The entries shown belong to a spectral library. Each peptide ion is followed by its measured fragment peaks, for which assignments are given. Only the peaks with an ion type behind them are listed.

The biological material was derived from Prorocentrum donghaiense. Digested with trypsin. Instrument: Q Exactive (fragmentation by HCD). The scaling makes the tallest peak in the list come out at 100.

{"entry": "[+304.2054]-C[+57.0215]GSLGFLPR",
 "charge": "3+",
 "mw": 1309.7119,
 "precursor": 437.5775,
 "data": [[133.043, 20.26, "Imm-C(cam)"], [158.092, 12.22, "y1-NH3"], [175.119, 30.47, "y1"], [177.102, 21.36, "GF-CO internal"], [205.097, 10.85, "GF internal"], [255.145, 66.85, "y2-NH3"], [272.171, 44.53, "y2"], [368.229, 9.23, "y3-NH3"], [385.255, 23.40, "y3"], [465.239, 25.71, "b1"], [522.261, 26.71, "b2"], [532.326, 23.30, "y4"], [581.297, 15.59, "a3"], [589.345, 100.00, "y5"], [591.280, 32.89, "b3-H2O"], [609.297, 25.34, "b3"], [702.430, 21.02, "y6"]]}
Certainty: 99%